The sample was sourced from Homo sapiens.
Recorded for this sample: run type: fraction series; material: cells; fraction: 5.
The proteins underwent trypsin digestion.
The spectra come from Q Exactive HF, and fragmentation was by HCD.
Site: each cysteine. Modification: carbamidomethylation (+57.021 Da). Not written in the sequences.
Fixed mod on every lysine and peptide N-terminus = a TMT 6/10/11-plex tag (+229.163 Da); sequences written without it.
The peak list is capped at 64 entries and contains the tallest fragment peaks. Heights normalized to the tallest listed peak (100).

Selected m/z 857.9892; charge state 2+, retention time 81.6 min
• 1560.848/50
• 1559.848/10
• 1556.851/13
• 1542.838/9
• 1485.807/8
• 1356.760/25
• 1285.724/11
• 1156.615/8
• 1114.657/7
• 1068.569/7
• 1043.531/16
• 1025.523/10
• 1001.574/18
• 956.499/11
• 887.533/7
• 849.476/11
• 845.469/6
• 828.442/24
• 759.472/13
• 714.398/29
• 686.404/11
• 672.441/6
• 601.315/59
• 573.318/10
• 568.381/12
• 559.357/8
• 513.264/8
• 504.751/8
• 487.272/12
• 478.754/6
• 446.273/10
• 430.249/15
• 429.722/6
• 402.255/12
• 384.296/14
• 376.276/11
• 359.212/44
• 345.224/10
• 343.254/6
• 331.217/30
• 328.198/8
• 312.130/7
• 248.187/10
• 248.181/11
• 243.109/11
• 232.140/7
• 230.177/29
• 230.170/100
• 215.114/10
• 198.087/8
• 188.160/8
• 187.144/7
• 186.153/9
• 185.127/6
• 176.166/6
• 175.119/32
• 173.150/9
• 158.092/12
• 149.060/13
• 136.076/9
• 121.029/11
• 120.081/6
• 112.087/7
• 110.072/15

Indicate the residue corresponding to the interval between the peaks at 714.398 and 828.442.
It works out to 114.044, which fits asparagine (N) (residue mass 114.043).

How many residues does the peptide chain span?
14 residues long.

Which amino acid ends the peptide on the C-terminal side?
The residue is arginine (R).

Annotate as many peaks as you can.
y1 +R = 175.119, y2 +G = 232.140, y3 +L = 345.224, y4 +T = 446.273, y5 +L = 559.357, y6 +L = 672.441, y7 +S = 759.472, y8 +Q = 887.533, y9 +N = 1001.574, y10 +I = 1114.657, y12 +GN = 1285.724, y13 +A = 1356.760, b1 +E = 359.212, b2 +A = 430.249, b3 +G = 487.272, b4 +N = 601.315, b5 +I = 714.398, b6 +N = 828.442, b7 +Q = 956.499, b8 +S = 1043.531, b9 +L = 1156.615, y1-NH3 = 158.092, y2-NH3 = 215.114, y3-NH3 = 328.198, b8-H2O = 1025.523, a1 = 331.217, a2 = 402.255, a4 = 573.318, a5 = 686.404, precursor-NH3++ = 849.476, internal NQ = 243.109, immonium R-NH3 = 112.087, whole tag = 230.170

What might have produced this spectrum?
EAGNINQSLLTLGR, probability 0.99

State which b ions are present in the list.
b1, b2, b3, b4, b5, b6, b7, b8 and b9.

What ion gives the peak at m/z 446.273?
The signal at m/z 446.273 corresponds to y4, namely the last 4 residues (TLGR), charge 1+.

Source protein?
Kinesin-like protein KIF11 (KIF11, P52732), residues 284 to 297.

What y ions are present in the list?
y1, y2, y3, y4, y5, y6, y7, y8, y9, y10, y12 and y13.